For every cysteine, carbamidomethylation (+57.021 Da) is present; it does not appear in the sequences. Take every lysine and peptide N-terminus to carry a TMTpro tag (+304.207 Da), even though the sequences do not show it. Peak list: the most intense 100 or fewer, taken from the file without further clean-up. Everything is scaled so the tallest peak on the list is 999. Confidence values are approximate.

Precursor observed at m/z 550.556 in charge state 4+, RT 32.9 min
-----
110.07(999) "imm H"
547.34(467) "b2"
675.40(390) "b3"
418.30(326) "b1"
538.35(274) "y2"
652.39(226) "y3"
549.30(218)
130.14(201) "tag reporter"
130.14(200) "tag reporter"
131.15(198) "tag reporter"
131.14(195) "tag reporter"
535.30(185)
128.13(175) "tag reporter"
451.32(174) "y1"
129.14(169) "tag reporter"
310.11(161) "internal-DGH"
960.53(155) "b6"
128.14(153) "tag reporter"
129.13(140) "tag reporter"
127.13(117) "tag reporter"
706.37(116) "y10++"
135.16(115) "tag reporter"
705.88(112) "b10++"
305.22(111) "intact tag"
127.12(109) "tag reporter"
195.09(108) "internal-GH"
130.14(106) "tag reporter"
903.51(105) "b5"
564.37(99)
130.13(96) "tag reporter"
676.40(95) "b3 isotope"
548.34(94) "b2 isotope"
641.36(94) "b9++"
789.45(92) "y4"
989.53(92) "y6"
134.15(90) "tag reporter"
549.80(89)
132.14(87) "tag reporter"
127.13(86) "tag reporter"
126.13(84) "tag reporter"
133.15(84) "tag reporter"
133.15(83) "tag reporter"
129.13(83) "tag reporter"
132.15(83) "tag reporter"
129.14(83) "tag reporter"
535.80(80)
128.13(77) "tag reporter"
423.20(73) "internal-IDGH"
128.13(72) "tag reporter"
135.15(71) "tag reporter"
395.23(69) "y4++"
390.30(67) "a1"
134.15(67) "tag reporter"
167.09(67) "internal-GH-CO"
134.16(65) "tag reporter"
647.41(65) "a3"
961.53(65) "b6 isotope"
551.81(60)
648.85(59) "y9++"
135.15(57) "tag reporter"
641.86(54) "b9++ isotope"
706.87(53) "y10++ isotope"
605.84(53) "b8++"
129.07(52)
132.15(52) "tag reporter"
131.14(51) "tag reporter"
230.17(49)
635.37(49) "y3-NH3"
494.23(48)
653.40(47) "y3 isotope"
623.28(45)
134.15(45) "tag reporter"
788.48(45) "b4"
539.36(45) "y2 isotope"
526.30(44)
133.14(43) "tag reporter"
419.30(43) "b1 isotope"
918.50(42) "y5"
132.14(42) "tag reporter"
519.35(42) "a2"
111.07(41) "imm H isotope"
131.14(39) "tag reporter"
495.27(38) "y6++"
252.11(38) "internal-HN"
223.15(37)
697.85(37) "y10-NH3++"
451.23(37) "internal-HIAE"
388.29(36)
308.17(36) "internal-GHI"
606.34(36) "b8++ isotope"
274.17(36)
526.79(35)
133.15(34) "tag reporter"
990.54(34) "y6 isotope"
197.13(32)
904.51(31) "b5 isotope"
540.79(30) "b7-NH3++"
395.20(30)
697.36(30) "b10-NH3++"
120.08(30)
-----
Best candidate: LEQIDGHIAEHNSK
Reliability: 99%
Also possible: none in contention
Mods: only the fixed ones
Elemental formula: C83[13C]14H157N23[15N]4O30
Calculated monoisotopic mass: 2198.1941 Da
Matched intensity: 88%
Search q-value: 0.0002
Order taken from the database: H7-I8

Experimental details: The sample was taken from Homo sapiens. Experimental condition: material: cells. The sample was digested using trypsin. Fragmentation was carried out by HCD.